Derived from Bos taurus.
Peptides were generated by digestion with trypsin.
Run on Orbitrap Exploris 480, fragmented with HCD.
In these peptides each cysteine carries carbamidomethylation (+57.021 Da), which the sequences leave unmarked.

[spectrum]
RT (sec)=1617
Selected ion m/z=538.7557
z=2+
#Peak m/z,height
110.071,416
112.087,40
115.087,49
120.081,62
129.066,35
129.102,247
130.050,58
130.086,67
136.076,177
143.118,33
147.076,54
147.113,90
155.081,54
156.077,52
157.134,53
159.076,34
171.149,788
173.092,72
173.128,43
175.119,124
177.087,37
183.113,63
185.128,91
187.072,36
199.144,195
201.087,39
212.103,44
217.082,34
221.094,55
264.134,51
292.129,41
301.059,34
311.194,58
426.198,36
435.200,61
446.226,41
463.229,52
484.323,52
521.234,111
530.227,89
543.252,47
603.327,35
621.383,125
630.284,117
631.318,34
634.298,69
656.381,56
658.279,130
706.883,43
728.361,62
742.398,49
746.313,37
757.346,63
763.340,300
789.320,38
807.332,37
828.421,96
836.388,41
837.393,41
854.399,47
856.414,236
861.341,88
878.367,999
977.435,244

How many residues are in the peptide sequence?
It has 9 residues.

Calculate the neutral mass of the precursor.
1075.497 Da, the result of (m/z minus 1.00728) times 2.

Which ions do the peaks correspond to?
221.094 y2 +MA, 634.298 y5 +REQ, 763.340 y6 +E, 878.367 y7 +D, 977.435 y8 +V, 199.144 b2 +VV, 728.361 b6, 856.414 b7 +Q, 746.313 y6-NH3, 861.341 y7-NH3, 171.149 a2, 828.421 a7, 543.252 EREQ internal, 112.087 imm. R-NH3

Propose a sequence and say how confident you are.
VVDEREQMA
Est. probability: 99%

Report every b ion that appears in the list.
b2, b6 and b7.

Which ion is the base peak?
The signal at m/z 878.367 corresponds to y7, namely the last 7 residues (DEREQMA), charge 1+.

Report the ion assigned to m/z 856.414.
Assignment for m/z 856.414: b7, i.e. the first 7 residues (VVDEREQ), charge 1+.

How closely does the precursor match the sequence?
0.0 ppm, based on a calculated m/z of 538.7557.